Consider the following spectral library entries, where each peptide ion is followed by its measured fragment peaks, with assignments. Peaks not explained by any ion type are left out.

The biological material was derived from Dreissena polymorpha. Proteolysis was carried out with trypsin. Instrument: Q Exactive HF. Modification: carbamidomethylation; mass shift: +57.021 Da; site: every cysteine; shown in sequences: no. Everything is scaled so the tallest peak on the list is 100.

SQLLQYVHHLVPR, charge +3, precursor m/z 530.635
110.0715,48.1 <Imm-H>
136.0753,23.1 <Imm-Y>
158.0925,7.6 <y(1)-NH3>
175.1187,53.6 <y(1)>
199.0712,18.8 <b(2)-NH3>
216.0980,100.0 <b(2)>
255.1457,10.9 <y(2)-NH3>
272.1723,47.0 <y(2)>
311.1952,31.0 <y(5)++>
329.1808,23.3 <b(3)>
355.2337,10.4 <internal QLL>
371.2383,25.7 <y(3)>
379.7245,33.5 <y(6)++>
484.3223,30.5 <y(4)>
510.7875,10.2 <y(8)++>
566.3049,29.8 <y(9)-NH3++>
574.8118,10.1 <y(9)++>
621.3827,71.6 <y(5)>
631.3621,23.5 <y(10)++>
687.8986,8.2 <y(11)++>
758.4426,57.3 <y(6)>
857.5109,27.2 <y(7)>
1020.5678,31.9 <y(8)>
1148.6215,9.5 <y(9)>
Match probability: 99%

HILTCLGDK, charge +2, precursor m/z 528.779
74.0607,3.3 <Imm-T>
84.0813,37.7 <Imm-K-NH3>
86.0969,97.8 <Imm-L/I>
88.0397,2.8 <Imm-D>
110.0715,100.0 <Imm-H>
129.1022,56.0 <y(1)-H2O>
130.0862,18.3 <y(1)-NH3>
133.0427,4.0 <Imm-C(cam)>
147.1126,30.7 <y(1)>
197.1288,2.8 <internal LT-H2O>
199.1807,38.8 <internal IL-CO>
215.1385,3.6 <internal LT>
223.1551,80.6 <a(2)>
227.1744,17.5 <internal IL>
251.1506,37.1 <b(2)>
262.0864,3.0 <internal TC>
319.1613,13.3 <y(3)>
346.2217,11.4 <b(3)-H2O>
357.1602,4.3 <internal LTC-H2O>
375.1690,5.1 <internal LTC>
432.2437,9.1 <y(4)>
592.2758,9.7 <y(5)>
625.3123,4.3 <b(5)>
693.3205,9.0 <y(6)>
788.3922,4.7 <y(7)-H2O>
806.4031,31.4 <y(7)>
919.4886,15.1 <y(8)>
Match probability: 99%

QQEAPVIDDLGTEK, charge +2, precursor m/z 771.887
129.1023,55.0 <y(1)-H2O>
130.0862,8.4 <y(1)-NH3>
147.1124,17.4 <y(1)>
169.1336,38.6 <internal PV-CO>
197.1282,26.6 <internal PV>
239.1141,36.1 <b(2)-H2O>
240.0976,100.0 <b(2)-NH3>
257.1225,13.2 <b(2)>
258.1444,14.6 <y(2)-H2O>
276.1548,8.7 <y(2)>
310.2120,8.5 <internal PVI>
344.1436,8.0 <internal IDD>
368.1550,28.3 <b(3)-H2O>
369.1389,63.2 <b(3)-NH3>
377.2025,11.6 <y(3)>
386.1662,12.5 <b(3)>
416.2142,9.2 <y(4)-H2O>
425.2382,12.4 <internal PVID>
434.2242,26.3 <y(4)>
439.1928,31.5 <b(4)-H2O>
440.1771,15.2 <b(4)-NH3>
540.2650,17.5 <internal PVIDD>
543.7835,8.3 <y(10)++>
547.3092,38.2 <y(5)>
635.3141,7.6 <b(6)-H2O>
662.3325,22.9 <y(6)>
762.8731,18.8 <p-H2O++>
777.3615,30.3 <y(7)>
890.4467,46.9 <y(8)>
978.4451,9.3 <b(9)-H2O>
989.5076,15.1 <y(9)>
1068.5597,12.4 <y(10)-H2O>
1086.5687,84.1 <y(10)>
1157.6039,21.9 <y(11)>
1286.6471,13.5 <y(12)>
Match probability: 99%

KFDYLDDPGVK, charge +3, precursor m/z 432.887
120.0809,19.1 <Imm-F>
127.0866,2.7 <internal PG-CO>
129.1023,51.7 <y(1)-H2O>
130.0862,13.1 <y(1)-NH3>
136.0756,35.9 <Imm-Y>
147.1125,25.6 <y(1)>
155.0813,29.0 <internal PG>
200.6312,10.0 <y(4)++>
228.1691,2.0 <y(2)-H2O>
231.0623,2.3 <internal DD>
246.1807,11.5 <y(2)>
248.1761,6.3 <a(2)>
254.1496,21.3 <internal PGV>
259.1447,2.2 <b(2)-NH3>
263.1017,2.0 <internal FD>
276.1701,5.5 <b(2)>
303.2017,16.9 <y(3)>
373.1860,6.7 <b(3)-H2O>
385.1332,7.0 <internal DDPG>
391.1974,9.6 <b(3)>
400.2551,100.0 <y(4)>
426.1651,5.1 <internal FDY>
515.2819,2.0 <y(5)>
526.2668,14.0 <a(4)>
536.2511,5.0 <b(4)-H2O>
554.2615,27.2 <b(4)>
630.3094,16.5 <y(6)>
667.3452,2.7 <b(5)>
Match probability: 99%